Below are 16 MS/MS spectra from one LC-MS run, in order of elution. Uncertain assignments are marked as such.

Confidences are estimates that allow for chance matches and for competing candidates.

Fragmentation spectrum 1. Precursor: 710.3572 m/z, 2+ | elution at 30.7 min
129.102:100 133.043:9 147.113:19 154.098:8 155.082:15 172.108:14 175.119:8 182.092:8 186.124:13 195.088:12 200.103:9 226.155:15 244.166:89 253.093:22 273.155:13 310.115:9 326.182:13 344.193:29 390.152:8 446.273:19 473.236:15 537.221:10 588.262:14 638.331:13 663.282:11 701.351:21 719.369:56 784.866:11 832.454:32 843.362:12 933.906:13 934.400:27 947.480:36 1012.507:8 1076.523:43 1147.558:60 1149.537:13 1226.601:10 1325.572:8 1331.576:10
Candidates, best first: {"SGKAEDIGTDALSR": "99%"}
Residues the ladder does not order: S1-G2, G8-D10, A11-S13
Peak annotations: 175.119 -> y(1) | 446.273 -> y(4) | 719.369 -> y(7) | 832.454 -> y(8) | 947.480 -> y(9) | 1076.523 -> y(10) | 1147.558 -> y(11) | 638.331 -> y(12)(2+) | 273.155 -> b(3) | 344.193 -> b(4) | 473.236 -> b(5) | 588.262 -> b(6) | 701.351 -> b(7) | 326.182 -> b(4)-H2O | 186.124 -> GK internal

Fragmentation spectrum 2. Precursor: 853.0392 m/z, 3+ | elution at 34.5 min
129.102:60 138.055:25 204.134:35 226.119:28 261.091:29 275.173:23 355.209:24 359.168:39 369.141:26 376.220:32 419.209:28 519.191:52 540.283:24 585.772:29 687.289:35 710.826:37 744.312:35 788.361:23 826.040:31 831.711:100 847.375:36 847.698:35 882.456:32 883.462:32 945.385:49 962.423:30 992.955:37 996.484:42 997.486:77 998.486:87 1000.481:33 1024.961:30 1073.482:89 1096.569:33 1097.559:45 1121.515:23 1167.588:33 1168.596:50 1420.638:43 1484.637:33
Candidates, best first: {"RSDC[+57.0215]PAGSNKPW[+15.9949]TDC[+57.0215]NYLPM[+15.9949]R": "35%"}
Peak annotations: 419.209 -> y(3) | 1484.637 -> y(11) | 359.168 -> b(3) | 687.289 -> b(6) | 744.312 -> b(7) | 945.385 -> b(9) | 1073.482 -> b(10) | 585.772 -> b(11)(2+) | 355.209 -> y(3)-CH4SO | 1121.515 -> y(9)-CH4SO | 1420.638 -> y(11)-CH4SO | 962.423 -> y(16)-H2O(2+) | 831.711 -> parent-CH4SO(3+) | 226.119 -> PAG internal

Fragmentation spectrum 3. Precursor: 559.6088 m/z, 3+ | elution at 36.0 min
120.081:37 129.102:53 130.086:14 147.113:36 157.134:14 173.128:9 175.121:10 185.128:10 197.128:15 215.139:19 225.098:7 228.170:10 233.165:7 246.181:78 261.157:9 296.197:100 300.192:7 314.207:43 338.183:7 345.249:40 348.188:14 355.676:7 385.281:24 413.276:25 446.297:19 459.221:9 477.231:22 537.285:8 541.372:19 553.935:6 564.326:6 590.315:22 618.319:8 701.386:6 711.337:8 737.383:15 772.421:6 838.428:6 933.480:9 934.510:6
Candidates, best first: {"QNLKED[-18.0106]ETFIESNK": "35%", "QNLKE[-18.0106]DETFIESNK": "20%", "QNLKEDE[-18.0106]TFIESNK": "20%", "QNLKEDET[-18.0106]FIESNK": "5%"}
Peak annotations, taking the likeliest candidate: 147.113 -> y(1) | 261.157 -> y(2) | 348.188 -> y(3) | 477.231 -> y(4) | 590.315 -> y(5) | 737.383 -> y(6) | 838.428 -> y(7) | 355.676 -> b(6)(2+) | 129.102 -> y(1)-H2O | 130.086 -> y(1)-NH3 | 459.221 -> y(4)-H2O | 225.098 -> b(2)-H2O | 338.183 -> b(3)-H2O | 553.935 -> parent-NH3(3+) | 120.081 -> Imm-F

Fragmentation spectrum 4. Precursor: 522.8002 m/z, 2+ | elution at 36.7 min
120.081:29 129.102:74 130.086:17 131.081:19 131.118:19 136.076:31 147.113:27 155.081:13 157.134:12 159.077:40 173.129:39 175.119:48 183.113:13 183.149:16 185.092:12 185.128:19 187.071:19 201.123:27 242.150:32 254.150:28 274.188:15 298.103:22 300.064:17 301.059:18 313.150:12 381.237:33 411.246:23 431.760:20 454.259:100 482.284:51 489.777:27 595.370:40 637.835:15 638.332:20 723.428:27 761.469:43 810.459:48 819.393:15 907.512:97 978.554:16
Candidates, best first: {"EVVQTLEVK": "30%"}
Peak annotations: 147.113 -> y(1) | 129.102 -> y(1)-H2O | 130.086 -> y(1)-NH3 | 201.123 -> a(2)

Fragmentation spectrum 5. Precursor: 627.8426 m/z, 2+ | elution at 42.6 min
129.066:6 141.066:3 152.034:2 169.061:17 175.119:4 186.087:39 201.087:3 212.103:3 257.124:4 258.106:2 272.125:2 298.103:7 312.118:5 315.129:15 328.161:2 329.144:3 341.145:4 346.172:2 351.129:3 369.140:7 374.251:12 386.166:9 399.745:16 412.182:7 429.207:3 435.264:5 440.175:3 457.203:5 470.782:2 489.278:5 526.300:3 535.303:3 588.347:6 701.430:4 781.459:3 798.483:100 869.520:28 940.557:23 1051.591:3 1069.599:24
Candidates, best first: {"GQEAAPLVDKAR": "99%"}
Residues the ladder does not order: G1-Q2, K10-A11
Peak annotations: 175.119 -> y(1) | 374.251 -> y(3) | 489.278 -> y(4) | 588.347 -> y(5) | 701.430 -> y(6) | 798.483 -> y(7) | 399.745 -> y(7)(2+) | 869.520 -> y(8) | 435.264 -> y(8)(2+) | 940.557 -> y(9) | 470.782 -> y(9)(2+) | 1069.599 -> y(10) | 535.303 -> y(10)(2+) | 186.087 -> b(2) | 315.129 -> b(3) | 386.166 -> b(4) | 457.203 -> b(5) | 781.459 -> y(7)-NH3 | 1051.591 -> y(10)-H2O | 526.300 -> y(10)-H2O(2+) | 169.061 -> b(2)-NH3 | 298.103 -> b(3)-NH3 | 369.140 -> b(4)-NH3 | 440.175 -> b(5)-NH3 | 429.207 -> a(5) | 201.087 -> EA internal | 258.106 -> QE internal | 272.125 -> EAA internal | 329.144 -> QEA internal

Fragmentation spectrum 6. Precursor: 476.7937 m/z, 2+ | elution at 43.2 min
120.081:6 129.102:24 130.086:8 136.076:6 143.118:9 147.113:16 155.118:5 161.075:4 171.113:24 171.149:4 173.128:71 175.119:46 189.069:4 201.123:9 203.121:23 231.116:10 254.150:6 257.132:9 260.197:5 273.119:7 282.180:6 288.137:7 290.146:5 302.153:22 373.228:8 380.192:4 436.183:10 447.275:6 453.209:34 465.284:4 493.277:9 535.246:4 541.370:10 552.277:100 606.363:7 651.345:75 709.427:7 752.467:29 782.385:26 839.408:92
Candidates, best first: {"SIAS[-18.0106]APALIK": "35%"}
Peak annotations: 147.113 -> y(1) | 260.197 -> y(2) | 541.370 -> y(5) | 752.467 -> y(8) | 201.123 -> b(2) | 129.102 -> y(1)-H2O | 130.086 -> y(1)-NH3 | 254.150 -> b(3)-H2O | 173.128 -> a(2) | 282.180 -> PAL internal

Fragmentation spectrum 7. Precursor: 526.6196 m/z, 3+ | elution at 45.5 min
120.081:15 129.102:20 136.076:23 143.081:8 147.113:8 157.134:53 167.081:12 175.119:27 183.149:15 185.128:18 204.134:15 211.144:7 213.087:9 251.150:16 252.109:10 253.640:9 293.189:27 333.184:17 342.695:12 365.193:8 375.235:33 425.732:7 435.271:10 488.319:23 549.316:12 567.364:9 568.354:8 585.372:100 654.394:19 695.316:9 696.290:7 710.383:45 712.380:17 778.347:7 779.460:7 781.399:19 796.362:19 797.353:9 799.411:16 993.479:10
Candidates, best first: {"AILHNYSPD[-18.0106]PITVR": "80%", "AILHNYS[-18.0106]PDPITVR": "10%"}
Peak annotations, taking the likeliest candidate: 175.119 -> y(1) | 375.235 -> y(3) | 488.319 -> y(4) | 585.372 -> y(5) | 293.189 -> y(5)(2+) | 185.128 -> b(2) | 435.271 -> b(4) | 549.316 -> b(5) | 712.380 -> b(6) | 799.411 -> b(7) | 993.479 -> b(9) | 567.364 -> y(5)-H2O | 333.184 -> y(6)-NH3(2+) | 781.399 -> b(7)-H2O | 157.134 -> a(2) | 183.149 -> PI-CO internal | 211.144 -> PI internal | 251.150 -> LH internal | 252.109 -> HN internal | 365.193 -> LHN internal | 136.076 -> Imm-Y

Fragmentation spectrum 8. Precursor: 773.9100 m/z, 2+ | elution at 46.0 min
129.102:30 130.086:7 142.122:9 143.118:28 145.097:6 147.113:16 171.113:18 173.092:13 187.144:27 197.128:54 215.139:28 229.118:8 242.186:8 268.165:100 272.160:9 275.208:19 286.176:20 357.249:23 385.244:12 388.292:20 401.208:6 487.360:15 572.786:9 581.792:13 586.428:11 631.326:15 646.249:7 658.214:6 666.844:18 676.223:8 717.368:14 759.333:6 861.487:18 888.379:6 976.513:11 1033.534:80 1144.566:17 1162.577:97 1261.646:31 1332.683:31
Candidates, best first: {"LTAVEGDC[+57.0215]DVVLKK": "99%"}
Residues the ladder does not order: C8-D9
Peak annotations: 147.113 -> y(1) | 275.208 -> y(2) | 388.292 -> y(3) | 487.360 -> y(4) | 586.428 -> y(5) | 861.487 -> y(7) | 976.513 -> y(8) | 1033.534 -> y(9) | 1162.577 -> y(10) | 581.792 -> y(10)(2+) | 1261.646 -> y(11) | 631.326 -> y(11)(2+) | 1332.683 -> y(12) | 666.844 -> y(12)(2+) | 717.368 -> y(13)(2+) | 215.139 -> b(2) | 286.176 -> b(3) | 385.244 -> b(4) | 129.102 -> y(1)-H2O | 130.086 -> y(1)-NH3 | 1144.566 -> y(10)-H2O | 572.786 -> y(10)-H2O(2+) | 197.128 -> b(2)-H2O | 268.165 -> b(3)-H2O | 187.144 -> a(2) | 357.249 -> a(4) | 143.118 -> AV-CO internal | 145.097 -> TA-CO internal | 171.113 -> AV internal | 173.092 -> TA internal | 229.118 -> VE internal | 242.186 -> LK internal | 272.160 -> TAV internal

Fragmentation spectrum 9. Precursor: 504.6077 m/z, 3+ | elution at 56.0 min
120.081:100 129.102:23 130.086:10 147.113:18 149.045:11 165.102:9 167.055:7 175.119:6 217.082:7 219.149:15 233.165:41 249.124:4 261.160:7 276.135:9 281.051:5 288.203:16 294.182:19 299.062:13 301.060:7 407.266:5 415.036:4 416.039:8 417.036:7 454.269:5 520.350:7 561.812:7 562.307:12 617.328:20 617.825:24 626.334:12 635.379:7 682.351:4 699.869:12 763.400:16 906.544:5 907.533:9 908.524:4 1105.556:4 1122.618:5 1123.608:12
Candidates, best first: {"LFQSESGKN[+0.9840]LLFK": "98%"}
Residues the ladder does not order: S4-E5, S6-K8
Peak annotations: 147.113 -> y(1) | 294.182 -> y(2) | 407.266 -> y(3) | 520.350 -> y(4) | 635.379 -> y(5) | 907.533 -> y(8) | 454.269 -> y(8)(2+) | 1123.608 -> y(10) | 562.307 -> y(10)(2+) | 626.334 -> y(11)(2+) | 699.869 -> y(12)(2+) | 261.160 -> b(2) | 1105.556 -> b(10) | 129.102 -> y(1)-H2O | 130.086 -> y(1)-NH3 | 617.328 -> y(11)-H2O(2+) | 617.825 -> y(11)-NH3(2+) | 233.165 -> a(2) | 217.082 -> SE internal | 276.135 -> FQ internal | 120.081 -> Imm-F

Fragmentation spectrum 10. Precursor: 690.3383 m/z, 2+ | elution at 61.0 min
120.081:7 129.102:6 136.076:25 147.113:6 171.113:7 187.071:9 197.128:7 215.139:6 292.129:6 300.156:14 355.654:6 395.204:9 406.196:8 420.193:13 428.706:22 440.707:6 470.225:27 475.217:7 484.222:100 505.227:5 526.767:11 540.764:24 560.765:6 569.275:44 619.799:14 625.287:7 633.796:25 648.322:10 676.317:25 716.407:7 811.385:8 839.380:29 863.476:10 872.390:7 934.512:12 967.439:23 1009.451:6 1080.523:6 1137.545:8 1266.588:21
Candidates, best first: {"ESTTNMDILDIK": "40%"}
Peak annotations: 147.113 -> y(1) | 716.407 -> y(6) | 129.102 -> y(1)-H2O

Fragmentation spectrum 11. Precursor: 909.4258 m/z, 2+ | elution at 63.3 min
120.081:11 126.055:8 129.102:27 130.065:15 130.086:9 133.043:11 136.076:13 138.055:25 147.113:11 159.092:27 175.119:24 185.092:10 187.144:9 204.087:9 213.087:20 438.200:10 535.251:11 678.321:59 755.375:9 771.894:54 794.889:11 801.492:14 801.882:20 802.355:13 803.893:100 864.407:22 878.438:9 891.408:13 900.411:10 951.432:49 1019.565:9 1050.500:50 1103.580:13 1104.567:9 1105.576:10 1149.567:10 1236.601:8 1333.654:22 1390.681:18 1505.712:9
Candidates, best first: {"AGSPN[+0.9840]GPSVVSWPQYDR": "99%"}
Residues the ladder does not order: A1-S3, P13-D16
Peak annotations: 175.119 -> y(1) | 678.321 -> y(5) | 864.407 -> y(6) | 951.432 -> y(7) | 1050.500 -> y(8) | 1149.567 -> y(9) | 1236.601 -> y(10) | 1333.654 -> y(11) | 1390.681 -> y(12) | 1505.712 -> y(13) | 801.882 -> y(14)(2+) | 185.092 -> SP internal | 213.087 -> PN[+0.9840] internal | 136.076 -> Imm-Y | 159.092 -> Imm-W

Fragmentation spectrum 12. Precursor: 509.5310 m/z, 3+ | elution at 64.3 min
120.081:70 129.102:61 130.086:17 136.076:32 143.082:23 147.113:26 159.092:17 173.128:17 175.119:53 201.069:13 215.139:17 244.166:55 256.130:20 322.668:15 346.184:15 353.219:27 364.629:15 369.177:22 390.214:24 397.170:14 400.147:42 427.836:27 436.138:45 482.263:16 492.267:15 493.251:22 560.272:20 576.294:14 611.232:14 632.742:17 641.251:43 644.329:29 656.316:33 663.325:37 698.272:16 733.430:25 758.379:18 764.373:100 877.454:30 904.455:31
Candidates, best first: {"MNPFNNDYFNGR and a calcium ion in place of two protons (+37.947 Da), position not fixed by the fragments": "90%"}
Peak annotations: 175.119 -> y(1) | 346.184 -> y(3) | 493.251 -> y(4) | 656.316 -> y(5) | 641.251 -> y(10)(2+) | 427.836 -> y(10)(3+) | 698.272 -> y(11)(2+) | 632.742 -> y(10)-NH3(2+) | 120.081 -> Imm-F | 136.076 -> Imm-Y

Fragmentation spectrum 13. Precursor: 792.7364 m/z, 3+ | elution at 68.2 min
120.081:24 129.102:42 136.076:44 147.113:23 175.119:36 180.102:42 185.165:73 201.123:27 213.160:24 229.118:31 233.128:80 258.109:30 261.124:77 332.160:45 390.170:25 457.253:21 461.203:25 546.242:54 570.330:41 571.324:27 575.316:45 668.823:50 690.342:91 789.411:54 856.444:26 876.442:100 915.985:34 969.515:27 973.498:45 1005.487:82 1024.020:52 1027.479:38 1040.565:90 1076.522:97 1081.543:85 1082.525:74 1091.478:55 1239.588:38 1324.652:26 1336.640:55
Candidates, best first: {"VEQLKQ[+0.9840]ELAPYAESVDSEALR": "50%", "VEQ[+0.9840]LKQELAPYAESVDSEALR": "40%"}
Peak annotations, taking the likeliest candidate: 175.119 -> y(1) | 575.316 -> y(5) | 690.342 -> y(6) | 789.411 -> y(7) | 876.442 -> y(8) | 1005.487 -> y(9) | 1076.522 -> y(10) | 1239.588 -> y(11) | 1336.640 -> y(12) | 668.823 -> y(12)(2+) | 229.118 -> b(2) | 856.444 -> b(7) | 1040.565 -> b(9) | 201.123 -> a(2) | 233.128 -> PY-CO internal | 258.109 -> EQ internal | 261.124 -> PY internal | 332.160 -> APY internal | 461.203 -> PYAE internal | 136.076 -> Imm-Y

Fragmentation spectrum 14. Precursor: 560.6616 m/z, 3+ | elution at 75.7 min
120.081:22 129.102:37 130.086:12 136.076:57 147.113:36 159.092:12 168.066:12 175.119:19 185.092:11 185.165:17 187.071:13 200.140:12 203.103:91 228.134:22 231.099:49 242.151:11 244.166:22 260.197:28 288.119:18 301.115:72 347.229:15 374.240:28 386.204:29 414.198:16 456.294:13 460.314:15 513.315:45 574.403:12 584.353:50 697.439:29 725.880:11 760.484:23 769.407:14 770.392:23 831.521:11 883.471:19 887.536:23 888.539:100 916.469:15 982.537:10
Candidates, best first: {"VIGNM[+15.9949]APALVLAGPALR with an M+1 precursor": "85%"}
Residues the ladder does not order: V1-A8, P14-L16
Peak annotations: 175.119 -> y(1) | 456.294 -> y(4) | 513.315 -> y(5) | 584.353 -> y(6) | 697.439 -> y(7) | 770.392 -> b(8) | 883.471 -> b(9) | 982.537 -> b(10) | 185.165 -> a(2) | 242.151 -> LAG internal

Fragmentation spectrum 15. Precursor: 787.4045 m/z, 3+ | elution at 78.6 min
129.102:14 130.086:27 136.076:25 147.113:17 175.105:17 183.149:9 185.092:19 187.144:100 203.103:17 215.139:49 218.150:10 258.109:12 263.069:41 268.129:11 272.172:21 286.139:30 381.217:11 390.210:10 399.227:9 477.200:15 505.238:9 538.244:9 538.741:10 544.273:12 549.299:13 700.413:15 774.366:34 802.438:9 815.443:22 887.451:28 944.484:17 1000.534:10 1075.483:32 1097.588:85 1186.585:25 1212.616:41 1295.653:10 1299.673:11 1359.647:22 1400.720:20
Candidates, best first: {"TTTLLEDSVTLNQEN[+0.9840]GFHVLK": "90%"}
Residues the ladder does not order: T3-V9, N12-Q13, G16-L20
Peak annotations: 147.113 -> y(1) | 700.413 -> y(6) | 815.443 -> y(7) | 944.484 -> y(8) | 1186.585 -> y(10) | 1299.673 -> y(11) | 1400.720 -> y(12) | 203.103 -> b(2) | 129.102 -> y(1)-H2O | 130.086 -> y(1)-NH3 | 185.092 -> b(2)-H2O | 286.139 -> b(3)-H2O | 399.227 -> b(4)-H2O | 175.105 -> a(2)

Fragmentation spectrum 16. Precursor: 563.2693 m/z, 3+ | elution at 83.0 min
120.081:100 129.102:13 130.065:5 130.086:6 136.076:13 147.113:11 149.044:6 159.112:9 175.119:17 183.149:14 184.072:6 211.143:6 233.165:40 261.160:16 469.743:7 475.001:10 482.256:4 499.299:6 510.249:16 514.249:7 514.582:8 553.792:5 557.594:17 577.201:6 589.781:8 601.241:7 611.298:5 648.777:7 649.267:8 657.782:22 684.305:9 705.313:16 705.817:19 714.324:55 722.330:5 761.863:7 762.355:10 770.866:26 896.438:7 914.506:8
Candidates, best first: {"FLILNAQQPDGMFR with a calcium ion in place of two protons (+37.947 Da) (unlocalised)": "40%"}
Peak annotations: 175.119 -> y(1) | 510.249 -> y(4) | 601.241 -> y(10)(2+) | 657.782 -> y(11)(2+) | 714.324 -> y(12)(2+) | 770.866 -> y(13)(2+) | 514.249 -> y(13)(3+) | 261.160 -> b(2) | 648.777 -> y(11)-H2O(2+) | 649.267 -> y(11)-NH3(2+) | 705.313 -> y(12)-H2O(2+) | 705.817 -> y(12)-NH3(2+) | 761.863 -> y(13)-H2O(2+) | 762.355 -> y(13)-NH3(2+) | 233.165 -> a(2) | 557.594 -> parent-NH3(3+) | 120.081 -> Imm-F | 514.582 -> y(13)(3+) M+1

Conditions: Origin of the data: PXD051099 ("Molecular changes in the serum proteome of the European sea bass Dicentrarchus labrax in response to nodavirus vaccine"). The biological material was derived from Dicentrarchus labrax. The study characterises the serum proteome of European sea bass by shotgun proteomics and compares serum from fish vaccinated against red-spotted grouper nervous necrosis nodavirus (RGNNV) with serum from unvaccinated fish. The sample: material: blood serum. Digestion protease: trypsin. Tandem mass spectra were obtained on Orbitrap Exploris 480.